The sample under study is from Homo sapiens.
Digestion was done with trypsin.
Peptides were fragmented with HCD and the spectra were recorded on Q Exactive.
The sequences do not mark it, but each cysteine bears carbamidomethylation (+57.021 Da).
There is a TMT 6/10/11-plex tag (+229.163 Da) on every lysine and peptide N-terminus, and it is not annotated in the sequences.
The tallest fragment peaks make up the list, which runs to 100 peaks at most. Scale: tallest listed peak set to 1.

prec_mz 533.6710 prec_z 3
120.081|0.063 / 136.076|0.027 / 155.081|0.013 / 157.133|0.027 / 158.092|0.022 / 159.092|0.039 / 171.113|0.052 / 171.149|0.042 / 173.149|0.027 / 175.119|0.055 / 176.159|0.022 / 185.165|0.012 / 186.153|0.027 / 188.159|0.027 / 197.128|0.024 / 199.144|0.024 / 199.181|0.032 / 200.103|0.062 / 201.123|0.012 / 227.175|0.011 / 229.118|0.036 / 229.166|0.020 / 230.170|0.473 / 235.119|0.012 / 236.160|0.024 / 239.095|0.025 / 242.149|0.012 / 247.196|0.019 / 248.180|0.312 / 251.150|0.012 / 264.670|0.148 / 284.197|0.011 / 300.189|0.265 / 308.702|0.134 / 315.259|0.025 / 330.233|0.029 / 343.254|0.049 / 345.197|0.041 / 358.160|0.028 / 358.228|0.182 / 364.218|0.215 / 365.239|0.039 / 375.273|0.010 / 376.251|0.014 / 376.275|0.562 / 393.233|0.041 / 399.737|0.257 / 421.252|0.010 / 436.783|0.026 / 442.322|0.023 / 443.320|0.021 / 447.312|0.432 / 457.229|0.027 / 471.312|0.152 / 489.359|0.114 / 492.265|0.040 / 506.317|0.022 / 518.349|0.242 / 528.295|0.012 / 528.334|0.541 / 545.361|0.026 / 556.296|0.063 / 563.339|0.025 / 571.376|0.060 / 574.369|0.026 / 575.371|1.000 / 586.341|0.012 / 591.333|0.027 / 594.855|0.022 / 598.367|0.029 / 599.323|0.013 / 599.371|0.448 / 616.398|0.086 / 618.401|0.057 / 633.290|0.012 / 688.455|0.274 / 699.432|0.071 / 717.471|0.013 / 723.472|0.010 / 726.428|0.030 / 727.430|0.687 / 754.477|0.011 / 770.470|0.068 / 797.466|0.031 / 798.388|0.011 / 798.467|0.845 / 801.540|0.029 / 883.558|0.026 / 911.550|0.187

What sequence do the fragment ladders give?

Neutral mass 1597.991 Da (precursor m/z 533.6710, 3+).

y ladder, starting at 19.018 for water plus a proton, read from the C-terminus:
y1 376.275: +357.257 = K(+229.16)
y2 447.312: +71.037 = A
y3 518.349: +71.037 = A
y4 575.371: +57.022 = G
y5 688.455: +113.084 = L/I
y6 801.540: +113.085 = L/I
MH+ exceeds the last y ion by 797.46, corresponding to residues left unassigned

b-ion ladder, read starting at the N-terminus, from a single proton (1.007):
b1 358.228: +357.221 = Q with the terminal +229.16
b2 471.312: +113.084 = L/I
b3 528.334: +57.022 = G
b4 599.371: +71.037 = A
b5 727.430: +128.059 = Q
b6 798.467: +71.037 = A
b7 911.550: +113.083 = L/I

We match the spectrum to QLGAQALLGAAK, calculated mass 1597.992 Da. These steps cannot tell L from I.

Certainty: 0.99
Labelled peaks:
171.113,int(LG)
199.181,int(LL-CO)
200.103,int(AQ)
227.175,int(LL)
230.170,intact tag
242.149,int(LGA)
284.197,int(LLG)
330.233,a1
358.228,b1
376.275,y1
443.320,a2
447.312,y2
471.312,b2
518.349,y3
528.334,b3
571.376,a4
575.371,y4
599.371,b4
688.455,y5
699.432,a5
727.430,b5
770.470,a6
798.467,b6
801.540,y6
883.558,a7
911.550,b7